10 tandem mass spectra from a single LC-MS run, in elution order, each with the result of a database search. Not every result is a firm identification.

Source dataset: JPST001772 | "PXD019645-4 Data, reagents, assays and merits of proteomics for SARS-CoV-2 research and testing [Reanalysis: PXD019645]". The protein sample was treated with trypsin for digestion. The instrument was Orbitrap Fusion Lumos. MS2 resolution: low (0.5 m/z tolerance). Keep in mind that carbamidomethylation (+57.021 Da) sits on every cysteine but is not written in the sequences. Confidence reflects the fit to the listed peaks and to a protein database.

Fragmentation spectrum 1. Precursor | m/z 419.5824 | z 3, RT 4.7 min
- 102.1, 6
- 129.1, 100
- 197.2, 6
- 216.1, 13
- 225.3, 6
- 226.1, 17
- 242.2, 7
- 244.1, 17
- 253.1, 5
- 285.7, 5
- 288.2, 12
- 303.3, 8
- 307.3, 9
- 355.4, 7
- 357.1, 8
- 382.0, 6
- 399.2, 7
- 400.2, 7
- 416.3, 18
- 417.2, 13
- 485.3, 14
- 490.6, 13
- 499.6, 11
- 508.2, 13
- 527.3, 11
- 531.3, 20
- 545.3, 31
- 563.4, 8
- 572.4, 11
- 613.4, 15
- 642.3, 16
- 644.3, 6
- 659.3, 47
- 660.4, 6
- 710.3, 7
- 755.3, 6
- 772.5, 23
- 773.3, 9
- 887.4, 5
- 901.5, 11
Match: no reliable match

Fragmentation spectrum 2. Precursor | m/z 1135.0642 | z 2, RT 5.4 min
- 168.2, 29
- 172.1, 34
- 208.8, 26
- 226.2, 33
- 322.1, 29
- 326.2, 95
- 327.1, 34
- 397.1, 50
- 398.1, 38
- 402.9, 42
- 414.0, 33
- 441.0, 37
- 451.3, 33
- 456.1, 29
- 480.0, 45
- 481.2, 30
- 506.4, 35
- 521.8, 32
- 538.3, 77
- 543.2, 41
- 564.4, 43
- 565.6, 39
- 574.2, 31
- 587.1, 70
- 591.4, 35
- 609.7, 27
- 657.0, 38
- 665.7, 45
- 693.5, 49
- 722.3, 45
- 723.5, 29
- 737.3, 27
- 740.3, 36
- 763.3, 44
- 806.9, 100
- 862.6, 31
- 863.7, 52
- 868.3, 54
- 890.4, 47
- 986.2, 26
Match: KPNTVSTSHSGSFAPNNPDLAK
Certainty: strong, 90%
Peak assignments:
- 168.2, 29 ?
- 172.1, 34 ?
- 208.8, 26 b2-17
- 226.2, 33 b2
- 322.1, 29 b3-18
- 326.2, 95 ?
- 327.1, 34 ?
- 397.1, 50 ?
- 398.1, 38 ?
- 402.9, 42 ?
- 414.0, 33 ?
- 441.0, 37 b4
- 451.3, 33 ?
- 456.1, 29 ?
- 480.0, 45 ?
- 481.2, 30 ?
- 506.4, 35 ?
- 521.8, 32 ?
- 538.3, 77 ?
- 543.2, 41 y5
- 564.4, 43 ?
- 565.6, 39 ?
- 574.2, 31 ?
- 587.1, 70 y11^2
- 591.4, 35 ?
- 609.7, 27 ?
- 657.0, 38 y6
- 665.7, 45 ?
- 693.5, 49 ?
- 722.3, 45 ?
- 723.5, 29 ?
- 737.3, 27 ?
- 740.3, 36 ?
- 763.3, 44 ?
- 806.9, 100 ?
- 862.6, 31 ?
- 863.7, 52 ?
- 868.3, 54 y8
- 890.4, 47 ?
- 986.2, 26 ?

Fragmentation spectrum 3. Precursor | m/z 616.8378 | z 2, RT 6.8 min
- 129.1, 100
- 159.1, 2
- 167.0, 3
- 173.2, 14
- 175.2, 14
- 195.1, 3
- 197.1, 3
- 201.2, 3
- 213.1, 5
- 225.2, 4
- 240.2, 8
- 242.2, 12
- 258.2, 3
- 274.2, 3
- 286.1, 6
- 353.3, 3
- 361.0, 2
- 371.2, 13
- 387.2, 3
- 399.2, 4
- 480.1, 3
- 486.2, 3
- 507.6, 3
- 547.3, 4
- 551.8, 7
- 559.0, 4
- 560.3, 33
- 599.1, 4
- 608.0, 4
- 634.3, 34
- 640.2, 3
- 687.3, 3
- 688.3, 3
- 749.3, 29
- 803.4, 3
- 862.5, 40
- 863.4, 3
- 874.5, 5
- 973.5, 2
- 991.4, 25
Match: IKELDSCLVR
Certainty: very strong, 99%
Peak assignments:
- 129.1, 100 ?
- 159.1, 2 ?
- 167.0, 3 ?
- 173.2, 14 ?
- 175.2, 14 y1
- 195.1, 3 ?
- 197.1, 3 ?
- 201.2, 3 ?
- 213.1, 5 ?
- 225.2, 4 b2-17
- 240.2, 8 ?
- 242.2, 12 b2
- 258.2, 3 ?
- 274.2, 3 y2
- 286.1, 6 ?
- 353.3, 3 b3-18
- 361.0, 2 ?
- 371.2, 13 b3
- 387.2, 3 y3
- 399.2, 4 ?
- 480.1, 3 ?
- 486.2, 3 ?
- 507.6, 3 ?
- 547.3, 4 y4
- 551.8, 7 ?
- 559.0, 4 ?
- 560.3, 33 y9^2
- 599.1, 4 ?
- 608.0, 4 prec-18^2
- 634.3, 34 y5
- 640.2, 3 ?
- 687.3, 3 ?
- 688.3, 3 ?
- 749.3, 29 y6
- 803.4, 3 ?
- 862.5, 40 y7
- 863.4, 3 y7 iso1
- 874.5, 5 ?
- 973.5, 2 y8-18
- 991.4, 25 y8

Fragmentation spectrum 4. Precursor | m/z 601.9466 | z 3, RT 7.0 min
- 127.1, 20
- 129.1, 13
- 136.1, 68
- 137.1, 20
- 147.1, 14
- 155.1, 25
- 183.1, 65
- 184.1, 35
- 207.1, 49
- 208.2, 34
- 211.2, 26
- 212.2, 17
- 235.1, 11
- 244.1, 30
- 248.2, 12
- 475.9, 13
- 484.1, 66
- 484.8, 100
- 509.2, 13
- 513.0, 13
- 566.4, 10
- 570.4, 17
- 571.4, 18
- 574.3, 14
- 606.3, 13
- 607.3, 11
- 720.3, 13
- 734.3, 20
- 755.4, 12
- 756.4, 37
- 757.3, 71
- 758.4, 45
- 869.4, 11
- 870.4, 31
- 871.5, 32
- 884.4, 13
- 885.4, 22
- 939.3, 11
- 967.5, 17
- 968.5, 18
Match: IM[Oxidation]DHVEESLCSAATPK
Certainty: strong, 90%
Peak assignments:
- 127.1, 20 ?
- 129.1, 13 y1-18
- 136.1, 68 ?
- 137.1, 20 ?
- 147.1, 14 y1
- 155.1, 25 ?
- 183.1, 65 ?
- 184.1, 35 ?
- 207.1, 49 ?
- 208.2, 34 ?
- 211.2, 26 ?
- 212.2, 17 ?
- 235.1, 11 ?
- 244.1, 30 y2
- 248.2, 12 ?
- 475.9, 13 ?
- 484.1, 66 ?
- 484.8, 100 ?
- 509.2, 13 ?
- 513.0, 13 b4
- 566.4, 10 ?
- 570.4, 17 ?
- 571.4, 18 ?
- 574.3, 14 y6
- 606.3, 13 ?
- 607.3, 11 ?
- 720.3, 13 ?
- 734.3, 20 y7
- 755.4, 12 ?
- 756.4, 37 ?
- 757.3, 71 ?
- 758.4, 45 ?
- 869.4, 11 ?
- 870.4, 31 b7
- 871.5, 32 ?
- 884.4, 13 ?
- 885.4, 22 ?
- 939.3, 11 b8-18
- 967.5, 17 ?
- 968.5, 18 ?

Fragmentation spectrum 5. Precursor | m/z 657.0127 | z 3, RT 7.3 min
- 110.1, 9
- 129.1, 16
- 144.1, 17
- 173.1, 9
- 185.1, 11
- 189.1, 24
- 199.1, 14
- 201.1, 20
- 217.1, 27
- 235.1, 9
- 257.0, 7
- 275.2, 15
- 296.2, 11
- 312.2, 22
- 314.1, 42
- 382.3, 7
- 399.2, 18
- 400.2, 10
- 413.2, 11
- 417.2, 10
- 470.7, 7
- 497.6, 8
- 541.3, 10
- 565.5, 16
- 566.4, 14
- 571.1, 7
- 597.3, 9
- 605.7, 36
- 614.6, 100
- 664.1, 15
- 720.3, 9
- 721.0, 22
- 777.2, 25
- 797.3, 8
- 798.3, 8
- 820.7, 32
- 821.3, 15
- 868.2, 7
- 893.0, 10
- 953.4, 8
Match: DTLSILVPHGDKESSDKK
Certainty: very strong, 99%
Peak assignments:
- 110.1, 9 imm H
- 129.1, 16 y1-18
- 144.1, 17 ?
- 173.1, 9 ?
- 185.1, 11 ?
- 189.1, 24 a2
- 199.1, 14 b2-18
- 201.1, 20 ?
- 217.1, 27 b2
- 235.1, 9 ?
- 257.0, 7 ?
- 275.2, 15 y2
- 296.2, 11 ?
- 312.2, 22 b3-18
- 314.1, 42 ?
- 382.3, 7 ?
- 399.2, 18 b4-18
- 400.2, 10 ?
- 413.2, 11 ?
- 417.2, 10 b4
- 470.7, 7 ?
- 497.6, 8 y9^2
- 541.3, 10 ?
- 565.5, 16 ?
- 566.4, 14 ?
- 571.1, 7 ?
- 597.3, 9 ?
- 605.7, 36 y11-18^2 or y11-17^2
- 614.6, 100 y11^2
- 664.1, 15 y12^2
- 720.3, 9 y13^2
- 721.0, 22 ?
- 777.2, 25 y14^2
- 797.3, 8 ?
- 798.3, 8 ?
- 820.7, 32 y15^2
- 821.3, 15 y7
- 868.2, 7 y16-18^2
- 893.0, 10 ?
- 953.4, 8 ?

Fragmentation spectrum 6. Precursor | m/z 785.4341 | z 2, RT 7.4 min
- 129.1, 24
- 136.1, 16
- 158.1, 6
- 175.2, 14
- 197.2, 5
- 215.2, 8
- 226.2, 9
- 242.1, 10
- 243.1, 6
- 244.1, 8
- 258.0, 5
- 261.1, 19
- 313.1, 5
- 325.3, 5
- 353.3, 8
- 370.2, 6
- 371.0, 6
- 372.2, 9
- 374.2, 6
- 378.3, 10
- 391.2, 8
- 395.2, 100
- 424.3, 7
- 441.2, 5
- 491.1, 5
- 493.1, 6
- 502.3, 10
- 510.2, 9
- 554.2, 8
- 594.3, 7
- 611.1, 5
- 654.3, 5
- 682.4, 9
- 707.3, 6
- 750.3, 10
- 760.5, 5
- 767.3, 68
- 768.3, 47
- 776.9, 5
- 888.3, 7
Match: KALQQLQEELQNK
Certainty: strong, 90%
Peak assignments:
- 129.1, 24 y1-18
- 136.1, 16 ?
- 158.1, 6 ?
- 175.2, 14 ?
- 197.2, 5 ?
- 215.2, 8 ?
- 226.2, 9 ?
- 242.1, 10 ?
- 243.1, 6 ?
- 244.1, 8 y2-17
- 258.0, 5 ?
- 261.1, 19 y2
- 313.1, 5 b3
- 325.3, 5 ?
- 353.3, 8 ?
- 370.2, 6 ?
- 371.0, 6 ?
- 372.2, 9 ?
- 374.2, 6 ?
- 378.3, 10 ?
- 391.2, 8 ?
- 395.2, 100 ?
- 424.3, 7 b4-17
- 441.2, 5 b4
- 491.1, 5 ?
- 493.1, 6 ?
- 502.3, 10 y4
- 510.2, 9 ?
- 554.2, 8 ?
- 594.3, 7 ?
- 611.1, 5 ?
- 654.3, 5 ?
- 682.4, 9 b6
- 707.3, 6 ?
- 750.3, 10 ?
- 760.5, 5 y6
- 767.3, 68 ?
- 768.3, 47 ?
- 776.9, 5 ?
- 888.3, 7 y7

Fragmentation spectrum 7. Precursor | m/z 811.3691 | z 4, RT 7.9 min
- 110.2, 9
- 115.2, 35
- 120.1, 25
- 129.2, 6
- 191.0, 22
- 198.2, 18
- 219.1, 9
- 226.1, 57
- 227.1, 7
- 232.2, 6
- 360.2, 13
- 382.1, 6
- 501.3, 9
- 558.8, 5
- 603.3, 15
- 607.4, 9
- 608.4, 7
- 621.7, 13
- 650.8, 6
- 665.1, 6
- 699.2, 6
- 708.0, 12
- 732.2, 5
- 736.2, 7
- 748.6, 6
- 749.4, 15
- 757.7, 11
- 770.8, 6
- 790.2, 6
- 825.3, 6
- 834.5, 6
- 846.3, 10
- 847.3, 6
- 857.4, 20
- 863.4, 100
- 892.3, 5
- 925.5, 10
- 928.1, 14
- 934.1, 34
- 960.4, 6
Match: AFPQPDPQRPQMPGHSGPGGEGGGGGGEGWGAGR
Certainty: strong, 90%
Peak assignments:
- 110.2, 9 imm H
- 115.2, 35 ?
- 120.1, 25 imm F
- 129.2, 6 ?
- 191.0, 22 a2
- 198.2, 18 ?
- 219.1, 9 b2
- 226.1, 57 ?
- 227.1, 7 ?
- 232.2, 6 y2
- 360.2, 13 y4
- 382.1, 6 ?
- 501.3, 9 ?
- 558.8, 5 ?
- 603.3, 15 y6
- 607.4, 9 ?
- 608.4, 7 ?
- 621.7, 13 ?
- 650.8, 6 ?
- 665.1, 6 ?
- 699.2, 6 ?
- 708.0, 12 y17^2
- 732.2, 5 y7
- 736.2, 7 ?
- 748.6, 6 ?
- 749.4, 15 ?
- 757.7, 11 ?
- 770.8, 6 y19-18^2
- 790.2, 6 ?
- 825.3, 6 ?
- 834.5, 6 ?
- 846.3, 10 y9
- 847.3, 6 y9 iso1
- 857.4, 20 ?
- 863.4, 100 y28^3 or b8-18
- 892.3, 5 ?
- 925.5, 10 y22^2
- 928.1, 14 ?
- 934.1, 34 y30^3
- 960.4, 6 y11

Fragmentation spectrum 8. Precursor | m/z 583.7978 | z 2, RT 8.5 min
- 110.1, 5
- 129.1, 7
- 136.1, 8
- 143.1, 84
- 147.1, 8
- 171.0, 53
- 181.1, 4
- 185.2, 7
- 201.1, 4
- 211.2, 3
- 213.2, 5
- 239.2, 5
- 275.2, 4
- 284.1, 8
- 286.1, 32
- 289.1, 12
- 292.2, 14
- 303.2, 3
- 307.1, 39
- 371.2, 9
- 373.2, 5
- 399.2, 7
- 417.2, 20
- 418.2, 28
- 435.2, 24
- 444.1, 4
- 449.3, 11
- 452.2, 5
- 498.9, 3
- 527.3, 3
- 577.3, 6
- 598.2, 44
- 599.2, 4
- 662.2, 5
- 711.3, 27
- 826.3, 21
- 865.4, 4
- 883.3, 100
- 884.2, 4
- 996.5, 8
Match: AVIGDIYQCK
Certainty: very strong, 99%
Peak assignments:
- 110.1, 5 ?
- 129.1, 7 y1-18
- 136.1, 8 imm Y
- 143.1, 84 a2
- 147.1, 8 y1
- 171.0, 53 b2
- 181.1, 4 ?
- 185.2, 7 ?
- 201.1, 4 ?
- 211.2, 3 ?
- 213.2, 5 ?
- 239.2, 5 ?
- 275.2, 4 ?
- 284.1, 8 b3
- 286.1, 32 ?
- 289.1, 12 y2-18
- 292.2, 14 ?
- 303.2, 3 ?
- 307.1, 39 y2
- 371.2, 9 ?
- 373.2, 5 ?
- 399.2, 7 ?
- 417.2, 20 y3-18
- 418.2, 28 y3-17
- 435.2, 24 y3
- 444.1, 4 ?
- 449.3, 11 ?
- 452.2, 5 ?
- 498.9, 3 y8^2
- 527.3, 3 ?
- 577.3, 6 ?
- 598.2, 44 y4
- 599.2, 4 y4 iso1
- 662.2, 5 ?
- 711.3, 27 y5
- 826.3, 21 y6
- 865.4, 4 y7-18
- 883.3, 100 y7
- 884.2, 4 y7 iso1
- 996.5, 8 y8

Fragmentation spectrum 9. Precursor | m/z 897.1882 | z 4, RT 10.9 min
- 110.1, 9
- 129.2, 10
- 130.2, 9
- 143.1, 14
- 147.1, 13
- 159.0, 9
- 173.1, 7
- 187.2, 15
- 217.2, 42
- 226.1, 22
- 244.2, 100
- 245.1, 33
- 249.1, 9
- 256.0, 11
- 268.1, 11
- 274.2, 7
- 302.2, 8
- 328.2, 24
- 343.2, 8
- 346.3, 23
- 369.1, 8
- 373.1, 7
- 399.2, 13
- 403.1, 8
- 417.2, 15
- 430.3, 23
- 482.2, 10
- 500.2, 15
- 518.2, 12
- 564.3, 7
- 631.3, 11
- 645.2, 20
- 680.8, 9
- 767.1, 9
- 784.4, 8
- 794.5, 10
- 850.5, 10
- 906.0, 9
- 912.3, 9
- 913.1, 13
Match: GIPFTATLASSSVNSAEEHVASTNEGREPTDSVPK
Certainty: weak, 60%
Peak assignments:
- 110.1, 9 imm H
- 129.2, 10 y1-18
- 130.2, 9 ?
- 143.1, 14 a2
- 147.1, 13 y1
- 159.0, 9 ?
- 173.1, 7 ?
- 187.2, 15 ?
- 217.2, 42 ?
- 226.1, 22 y2-18
- 244.2, 100 y2
- 245.1, 33 ?
- 249.1, 9 ?
- 256.0, 11 ?
- 268.1, 11 b3
- 274.2, 7 ?
- 302.2, 8 ?
- 328.2, 24 ?
- 343.2, 8 y3
- 346.3, 23 ?
- 369.1, 8 ?
- 373.1, 7 ?
- 399.2, 13 ?
- 403.1, 8 ?
- 417.2, 15 ?
- 430.3, 23 y4
- 482.2, 10 ?
- 500.2, 15 ?
- 518.2, 12 ?
- 564.3, 7 ?
- 631.3, 11 ?
- 645.2, 20 ?
- 680.8, 9 ?
- 767.1, 9 ?
- 784.4, 8 b8-17
- 794.5, 10 y15^2
- 850.5, 10 ?
- 906.0, 9 ?
- 912.3, 9 y17^2
- 913.1, 13 ?

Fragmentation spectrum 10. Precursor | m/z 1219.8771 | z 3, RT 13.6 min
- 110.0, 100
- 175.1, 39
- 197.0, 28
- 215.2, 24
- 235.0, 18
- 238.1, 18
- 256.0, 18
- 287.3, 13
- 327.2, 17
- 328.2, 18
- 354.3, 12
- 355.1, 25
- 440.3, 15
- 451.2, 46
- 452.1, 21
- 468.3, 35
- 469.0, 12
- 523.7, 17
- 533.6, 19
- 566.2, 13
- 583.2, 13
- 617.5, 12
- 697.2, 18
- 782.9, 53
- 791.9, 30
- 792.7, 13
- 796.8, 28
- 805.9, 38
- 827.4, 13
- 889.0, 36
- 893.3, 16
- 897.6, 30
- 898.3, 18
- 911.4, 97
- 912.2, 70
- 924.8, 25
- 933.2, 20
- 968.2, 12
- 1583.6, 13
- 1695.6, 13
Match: [Acetyl]-ATPRPCADGPCCSHPSAVLGVQQTLEEMDFER
Certainty: strong, 90%
Peak assignments:
- 110.0, 100 imm H
- 175.1, 39 y1
- 197.0, 28 b2-18
- 215.2, 24 b2
- 235.0, 18 b4^2
- 238.1, 18 ?
- 256.0, 18 ?
- 287.3, 13 ?
- 327.2, 17 ?
- 328.2, 18 ?
- 354.3, 12 ?
- 355.1, 25 ?
- 440.3, 15 a4
- 451.2, 46 y3
- 452.1, 21 ?
- 468.3, 35 b4
- 469.0, 12 ?
- 523.7, 17 ?
- 533.6, 19 b10^2
- 566.2, 13 y4
- 583.2, 13 ?
- 617.5, 12 ?
- 697.2, 18 y5
- 782.9, 53 ?
- 791.9, 30 ?
- 792.7, 13 ?
- 796.8, 28 ?
- 805.9, 38 ?
- 827.4, 13 ?
- 889.0, 36 ?
- 893.3, 16 b8-18
- 897.6, 30 ?
- 898.3, 18 ?
- 911.4, 97 b8
- 912.2, 70 b8 iso1
- 924.8, 25 ?
- 933.2, 20 y16^2 or b17^2
- 968.2, 12 ?
- 1583.6, 13 ?
- 1695.6, 13 ?